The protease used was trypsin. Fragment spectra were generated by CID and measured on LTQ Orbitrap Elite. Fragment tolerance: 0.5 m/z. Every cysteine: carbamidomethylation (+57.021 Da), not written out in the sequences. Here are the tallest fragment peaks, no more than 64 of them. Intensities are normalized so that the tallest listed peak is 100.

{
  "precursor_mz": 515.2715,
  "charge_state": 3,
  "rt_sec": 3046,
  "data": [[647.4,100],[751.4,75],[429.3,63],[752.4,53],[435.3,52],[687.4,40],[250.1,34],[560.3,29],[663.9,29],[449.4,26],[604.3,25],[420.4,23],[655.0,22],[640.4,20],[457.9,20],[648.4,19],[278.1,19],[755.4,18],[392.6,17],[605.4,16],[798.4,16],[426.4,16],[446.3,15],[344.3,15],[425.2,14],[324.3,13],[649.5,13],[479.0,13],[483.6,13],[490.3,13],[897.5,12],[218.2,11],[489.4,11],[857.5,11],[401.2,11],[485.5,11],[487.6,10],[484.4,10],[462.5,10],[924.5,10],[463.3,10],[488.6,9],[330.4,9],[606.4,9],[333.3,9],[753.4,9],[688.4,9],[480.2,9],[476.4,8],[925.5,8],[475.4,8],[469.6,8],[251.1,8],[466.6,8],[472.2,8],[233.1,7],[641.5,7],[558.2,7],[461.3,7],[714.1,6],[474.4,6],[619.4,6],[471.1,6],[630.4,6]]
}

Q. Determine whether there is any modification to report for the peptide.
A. No reportable modification.

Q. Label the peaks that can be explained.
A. y6 = 647.4, b6 = 687.4, b8++ = 449.4, y6 M+1 = 648.4, b6++ = 344.3, b8 = 897.5, y8 = 857.5, b6 M+1 = 688.4, y2 = 233.1, y5-H2O = 558.2

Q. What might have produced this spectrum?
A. NRVLGFPLAEDVVD
Match probability: 90%

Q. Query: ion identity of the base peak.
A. m/z 647.4 corresponds to y6, i.e. the last 6 residues (AEDVVD), charge 1+.

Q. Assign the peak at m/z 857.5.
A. The annotation at m/z 857.5 is y8, which stands for the last 8 residues (PLAEDVVD), charge 1+.

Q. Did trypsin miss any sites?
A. Yes, 1; the enzyme did not cut after R2.